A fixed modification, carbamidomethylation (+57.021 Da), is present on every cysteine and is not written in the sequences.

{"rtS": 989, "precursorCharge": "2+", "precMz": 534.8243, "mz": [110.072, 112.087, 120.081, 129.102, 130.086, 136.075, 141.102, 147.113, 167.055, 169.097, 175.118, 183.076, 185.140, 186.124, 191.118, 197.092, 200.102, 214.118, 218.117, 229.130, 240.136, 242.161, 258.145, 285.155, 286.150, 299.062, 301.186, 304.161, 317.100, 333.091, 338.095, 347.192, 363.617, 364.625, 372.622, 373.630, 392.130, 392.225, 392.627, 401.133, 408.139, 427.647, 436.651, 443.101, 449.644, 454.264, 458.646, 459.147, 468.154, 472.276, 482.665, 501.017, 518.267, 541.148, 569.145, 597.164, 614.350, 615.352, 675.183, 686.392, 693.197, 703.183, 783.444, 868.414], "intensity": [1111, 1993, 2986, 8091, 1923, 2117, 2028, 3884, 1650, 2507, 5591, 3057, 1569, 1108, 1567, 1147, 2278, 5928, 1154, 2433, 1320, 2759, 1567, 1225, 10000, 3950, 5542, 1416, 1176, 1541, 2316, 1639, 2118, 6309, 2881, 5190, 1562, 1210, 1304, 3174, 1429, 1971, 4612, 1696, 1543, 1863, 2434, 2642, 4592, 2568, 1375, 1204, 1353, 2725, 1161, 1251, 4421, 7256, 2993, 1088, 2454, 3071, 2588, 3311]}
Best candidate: KLTSGPALPGK
Assignment confidence: tentative
Observed mass: 1067.634 Da
Labelled peaks: {"y1-H2O": 129.102, "y1-NH3": 130.086, "y1": 147.113, "y2-H2O": 186.124, "y3": 301.186}

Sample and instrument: The digest was prepared with trypsin. Fragmentation: HCD; instrument: Q Exactive.